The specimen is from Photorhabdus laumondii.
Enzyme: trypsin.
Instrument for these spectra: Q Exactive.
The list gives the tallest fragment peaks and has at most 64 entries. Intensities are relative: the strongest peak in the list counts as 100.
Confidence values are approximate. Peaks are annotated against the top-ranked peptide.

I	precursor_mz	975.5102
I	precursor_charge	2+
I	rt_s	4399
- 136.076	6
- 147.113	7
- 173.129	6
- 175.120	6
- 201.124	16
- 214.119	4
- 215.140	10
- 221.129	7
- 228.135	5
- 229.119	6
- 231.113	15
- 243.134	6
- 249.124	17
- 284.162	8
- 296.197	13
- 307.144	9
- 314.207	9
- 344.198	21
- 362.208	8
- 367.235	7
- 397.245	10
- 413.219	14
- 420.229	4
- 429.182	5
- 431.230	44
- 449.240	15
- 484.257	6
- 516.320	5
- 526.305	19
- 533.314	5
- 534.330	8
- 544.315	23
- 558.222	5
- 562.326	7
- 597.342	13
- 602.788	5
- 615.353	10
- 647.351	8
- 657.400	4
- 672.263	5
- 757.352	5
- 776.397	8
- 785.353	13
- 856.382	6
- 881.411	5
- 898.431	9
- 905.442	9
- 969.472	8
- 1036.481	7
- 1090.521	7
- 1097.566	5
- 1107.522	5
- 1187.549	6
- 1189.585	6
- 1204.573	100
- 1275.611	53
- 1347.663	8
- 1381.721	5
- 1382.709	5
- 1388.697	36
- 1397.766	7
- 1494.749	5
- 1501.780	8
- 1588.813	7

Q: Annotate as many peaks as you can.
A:
| m/z | ion |
|---|---|
| 147.11 | y(1) |
| 307.14 | y(2) |
| 420.23 | y(3) |
| 533.31 | y(4) |
| 647.35 | y(5) |
| 776.40 | y(6) |
| 905.44 | y(7) |
| 1036.48 | y(8) |
| 1107.52 | y(9) |
| 1204.57 | y(10) |
| 602.79 | y(10) 2+ |
| 1275.61 | y(11) |
| 1388.70 | y(12) |
| 1501.78 | y(13) |
| 1588.81 | y(14) |
| 249.12 | b(2) |
| 362.21 | b(3) |
| 449.24 | b(4) |
| 562.33 | b(5) |
| 1187.55 | y(10)-NH3 |
| 231.11 | b(2)-H2O |
| 344.20 | b(3)-H2O |
| 431.23 | b(4)-H2O |
| 544.32 | b(5)-H2O |
| 657.40 | b(6)-H2O |
| 221.13 | a(2) |
| 534.33 | a(5) |
| 173.13 | internal LS-CO |
| 201.12 | internal LS |
| 215.14 | internal TL |
| 228.14 | internal NL |
| 296.20 | internal LSI-H2O |
| 314.21 | internal LSI |
| 429.18 | internal PAME |
| 558.22 | internal PAMEE |
| 672.26 | internal PAMEEN |

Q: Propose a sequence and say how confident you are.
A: FTLSIIAPAMEENLLC(+57.02)K [99%]

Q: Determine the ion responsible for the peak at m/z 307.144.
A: The signal at m/z 307.144 corresponds to y(2), namely the last 2 residues (CK), charge 1+.

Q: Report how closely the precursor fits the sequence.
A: From the calculated m/z, 975.5074, an error of +2.9 ppm follows.